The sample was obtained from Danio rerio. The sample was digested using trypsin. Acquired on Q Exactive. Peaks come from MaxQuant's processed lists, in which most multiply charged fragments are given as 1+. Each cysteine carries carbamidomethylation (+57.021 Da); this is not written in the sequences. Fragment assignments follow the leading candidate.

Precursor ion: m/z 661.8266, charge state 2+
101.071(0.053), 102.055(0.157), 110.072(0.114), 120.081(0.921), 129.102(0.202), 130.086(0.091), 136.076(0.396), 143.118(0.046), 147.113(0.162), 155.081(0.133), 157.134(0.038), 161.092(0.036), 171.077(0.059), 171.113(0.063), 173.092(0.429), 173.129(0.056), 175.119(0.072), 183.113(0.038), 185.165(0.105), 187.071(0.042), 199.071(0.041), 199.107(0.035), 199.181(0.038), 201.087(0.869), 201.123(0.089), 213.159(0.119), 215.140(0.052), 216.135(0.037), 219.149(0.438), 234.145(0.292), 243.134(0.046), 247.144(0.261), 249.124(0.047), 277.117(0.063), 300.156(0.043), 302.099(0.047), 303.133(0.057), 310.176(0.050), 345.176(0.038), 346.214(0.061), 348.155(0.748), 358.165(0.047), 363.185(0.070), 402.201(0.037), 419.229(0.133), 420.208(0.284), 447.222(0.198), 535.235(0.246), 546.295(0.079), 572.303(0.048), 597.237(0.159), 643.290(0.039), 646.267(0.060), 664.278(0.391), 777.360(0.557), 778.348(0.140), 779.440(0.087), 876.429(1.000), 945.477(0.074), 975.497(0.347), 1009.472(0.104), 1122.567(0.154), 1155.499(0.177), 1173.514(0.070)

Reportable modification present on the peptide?
No, none.

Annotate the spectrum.
102.055 immonium E, 120.081 immonium F, 129.102 y1-H2O, 130.086 y1-NH3, 147.113 y1, 173.092 a2, 185.165 internal VI-CO, 187.071 internal GE, 201.087 b2, 213.159 internal VI, 215.140 internal IE-CO, 216.135 y2-H2O, 219.149 internal FV-CO, 234.145 y2, 243.134 internal IE, 247.144 internal FV, 249.124 internal EF-CO, 277.117 internal EF, 302.099 internal EDG, 345.176 y3-H2O, 346.214 internal FVV, 348.155 b3, 363.185 y3, 402.201 y4-H2O, 419.229 a4, 420.208 y4, 447.222 b4, 535.235 y5, 546.295 b5, 646.267 y6-H2O, 664.278 y6, 777.360 y7, 876.429 y8, 975.497 y9, 1122.567 y10

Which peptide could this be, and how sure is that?
1. AEFVVIEDGESK (prob. 99%)

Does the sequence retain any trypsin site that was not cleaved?
None present.